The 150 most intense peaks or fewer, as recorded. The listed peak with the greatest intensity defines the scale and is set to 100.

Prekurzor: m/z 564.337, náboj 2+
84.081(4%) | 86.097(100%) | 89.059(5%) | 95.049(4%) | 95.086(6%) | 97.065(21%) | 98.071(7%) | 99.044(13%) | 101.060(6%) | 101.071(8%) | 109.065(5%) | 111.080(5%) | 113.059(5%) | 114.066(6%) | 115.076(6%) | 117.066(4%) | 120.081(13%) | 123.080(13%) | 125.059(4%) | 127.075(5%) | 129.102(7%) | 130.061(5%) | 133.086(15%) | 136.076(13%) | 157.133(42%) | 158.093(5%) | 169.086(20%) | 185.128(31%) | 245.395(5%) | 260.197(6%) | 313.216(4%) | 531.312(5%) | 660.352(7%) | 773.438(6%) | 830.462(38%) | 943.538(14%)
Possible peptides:
* ALLGLEAAELK: 99%
Intensity explained: 56%; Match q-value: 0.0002; Protein match: Uncharacterized protein (CHLRE_06g278211v5, A8J8Z0); Observed mass: 1126.659 Da
Marked peaks: 260.20 y2 +LK, 531.31 y5 +AAE, 660.35 y6 +E, 773.44 y7 +L, 830.46 y8 +G, 943.54 y9 +L, 185.13 b2 +AL, 129.10 y1-H2O, 157.13 a2, 84.08 K-NH3 immonium, 86.10 L/I immonium

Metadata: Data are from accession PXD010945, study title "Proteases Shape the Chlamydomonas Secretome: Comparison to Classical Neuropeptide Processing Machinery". Sample species: Chlamydomonas reinhardtii. Sample conditions: material: soluble secretome of mating gametes; extract: SDS-PAGE gel slice, tryptic digest. For digestion, trypsin was used. Mass spectrometer used: Orbitrap Fusion.